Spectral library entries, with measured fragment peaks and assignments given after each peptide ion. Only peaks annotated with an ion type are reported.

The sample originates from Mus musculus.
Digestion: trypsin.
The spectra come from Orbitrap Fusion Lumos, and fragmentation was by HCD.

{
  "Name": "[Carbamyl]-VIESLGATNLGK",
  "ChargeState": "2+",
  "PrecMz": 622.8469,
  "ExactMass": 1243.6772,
  "productMz": [129.102, 143.082, 147.112, 173.127, 201.124, 204.133, 215.140, 243.134, 256.165, 312.157, 317.217, 330.166, 385.208, 414.236, 431.258, 454.230, 472.241, 532.308, 603.344, 642.350, 660.368, 773.453, 860.486, 971.516, 989.531, 1102.600],
  "i": [73, 379, 43, 72, 62, 214, 166, 265, 466, 306, 112, 76, 264, 52, 122, 328, 95, 147, 129, 84, 1000, 290, 619, 137, 458, 194],
  "annotation": ["y1-18", "b1", "y1", "int. SL-28", "int. SL", "y2", "int. IE-28", "int. IE", "b2", "int. IES-18", "y3", "int. IES", "b3", "y4-17", "y4", "b4-18", "b4", "y5", "y6", "b6", "y7", "y8", "y9", "y10-18", "y10", "y11"]
}
Estimated probability: 85%